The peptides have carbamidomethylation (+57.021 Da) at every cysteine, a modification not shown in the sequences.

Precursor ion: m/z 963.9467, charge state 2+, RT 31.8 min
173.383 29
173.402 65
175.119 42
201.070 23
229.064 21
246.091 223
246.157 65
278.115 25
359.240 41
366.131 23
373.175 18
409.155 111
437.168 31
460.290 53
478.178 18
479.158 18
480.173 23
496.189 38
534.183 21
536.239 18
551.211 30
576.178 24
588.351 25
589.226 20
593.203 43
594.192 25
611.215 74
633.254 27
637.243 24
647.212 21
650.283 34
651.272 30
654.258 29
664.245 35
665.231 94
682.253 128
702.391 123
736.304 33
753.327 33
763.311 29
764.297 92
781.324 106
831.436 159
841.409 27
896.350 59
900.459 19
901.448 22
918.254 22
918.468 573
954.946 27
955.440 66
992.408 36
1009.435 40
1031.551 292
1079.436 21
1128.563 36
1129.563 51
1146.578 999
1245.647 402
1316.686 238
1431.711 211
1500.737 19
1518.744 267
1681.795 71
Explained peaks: {"y(1) +R": 175.12, "y(2) +A": 246.16, "y(3) +L": 359.24, "y(4) +T": 460.29, "y(5) +Q": 588.35, "y(6) +N": 702.39, "y(7) +E": 831.44, "y(8) +S": 918.47, "y(9) +L": 1031.55, "y(10) +D": 1146.58, "y(11) +V": 1245.65, "y(12) +A": 1316.69, "y(13) +D": 1431.71, "y(14) +S": 1518.74, "y(15) +Y": 1681.80, "y(15)^2": 841.41, "b(2) +MN": 246.09, "b(3) +Y": 409.16, "b(4) +S": 496.19, "b(5) +D": 611.22, "b(6) +A": 682.25, "b(7) +V": 781.32, "b(8) +D": 896.35, "b(9) +L": 1009.44, "y(8)-H2O": 900.46, "y(8)-NH3": 901.45, "y(10)-H2O": 1128.56, "y(14)-H2O": 1500.74, "b(2)-NH3": 229.06, "b(4)-H2O": 478.18, "b(4)-NH3": 479.16, "b(5)-H2O": 593.20, "b(5)-NH3": 594.19, "b(6)-H2O": 664.25, "b(6)-NH3": 665.23, "b(7)-H2O": 763.31, "b(7)-NH3": 764.30, "b(9)-NH3": 992.41, "b(10)-NH3": 1079.44, "a(6)": 654.26, "a(7)": 753.33, "precursor-H2O^2": 954.95, "precursor-NH3^2": 955.44, "int NY": 278.12, "int YSD": 366.13, "int SDAV": 373.18, "int YSDA": 437.17, "int NYSD": 480.17, "y(10)-H2O M+1": 1129.56}
Best candidate: MNYSDAVDLSENQTLAR
Conf.: 98%
Mods: none; Elemental formula: C79H127N23O31S; Calculated mass: 1925.8789 Da; Precursor error: -0.0 ppm; Intensity explained: 93%; Cleavages seen: 15 of 16; Source protein: Protein-export membrane protein SecF (secF, A0A0D8FY72); Protein's organism: Ferrimicrobium acidiphilum; Order not shown by the fragments: M1-N2

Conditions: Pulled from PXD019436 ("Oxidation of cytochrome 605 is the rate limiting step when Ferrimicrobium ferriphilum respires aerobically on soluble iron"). The biological source of the sample is Ferrimicrobium acidiphilum DSM 19497. The sample: run type: fraction series; strain: DSM 19497; material: cells; fraction: basic reverse phase fraction 07. Cleaved with trypsin. Instrument = Orbitrap Fusion; fragmentation = HCD.